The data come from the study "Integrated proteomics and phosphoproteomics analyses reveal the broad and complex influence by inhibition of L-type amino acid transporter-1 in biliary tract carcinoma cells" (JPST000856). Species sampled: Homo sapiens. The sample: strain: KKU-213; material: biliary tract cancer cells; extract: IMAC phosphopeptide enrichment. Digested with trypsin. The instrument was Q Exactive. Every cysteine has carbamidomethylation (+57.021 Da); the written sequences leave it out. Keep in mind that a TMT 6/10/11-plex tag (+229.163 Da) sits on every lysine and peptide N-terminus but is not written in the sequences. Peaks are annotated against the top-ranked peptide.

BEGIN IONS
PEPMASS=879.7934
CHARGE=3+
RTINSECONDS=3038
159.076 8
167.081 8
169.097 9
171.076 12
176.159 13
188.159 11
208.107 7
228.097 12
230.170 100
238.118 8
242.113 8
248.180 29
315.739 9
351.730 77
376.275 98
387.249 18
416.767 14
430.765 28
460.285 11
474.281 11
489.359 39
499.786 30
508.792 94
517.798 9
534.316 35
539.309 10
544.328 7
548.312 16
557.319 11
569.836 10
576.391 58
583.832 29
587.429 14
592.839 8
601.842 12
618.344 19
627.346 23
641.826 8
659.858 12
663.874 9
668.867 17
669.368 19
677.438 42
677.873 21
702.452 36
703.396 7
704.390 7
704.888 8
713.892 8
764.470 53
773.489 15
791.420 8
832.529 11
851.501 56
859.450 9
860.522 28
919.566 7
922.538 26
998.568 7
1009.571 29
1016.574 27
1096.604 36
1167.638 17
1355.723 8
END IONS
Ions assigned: 376.275: y1 +K | 489.359: y2 +L | 576.391: y3 +S | 677.438: y4 +T | 764.470: y5 +S | 851.501: y6 +S | 922.538: y7 +A | 1009.571: y8 +S | 1096.604: y9 +S | 1167.638: y10 +A | 1355.723: y12 +ST | 587.429: b1 +K | 702.452: b2 +D | 351.730: b2(2+) | 773.489: b3 +A | 387.249: b3(2+) | 860.522: b4 +S | 430.765: b4(2+) | 474.281: b5(2+) +S | 641.826: b8(2+) +S(+79.97)PA | 1016.574: b6-98 | 508.792: b6-98(2+) | 557.319: b7-98(2+) | 592.839: b8-98(2+) | 832.529: a4 | 159.076: internal-AS | 169.097: internal-PA | 230.170: cleaved tag
Call: KDASSS(+79.97)PASTASSASSTSLK
Estimated probability: 0.95
Formula: C98[13C]12H189N25[15N]3O43P
Theoretical neutral mass: 2636.3515 Da
Precursor mass error: +2.6 ppm
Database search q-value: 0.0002
Protein match: Transducin-like enhancer protein 1 (TLE1, Q04724)
Position in protein: 281-300
Species: Homo sapiens
Measured neutral mass: 2636.358 Da
Order not fixed by the main ion series: S6-A8, S9-T10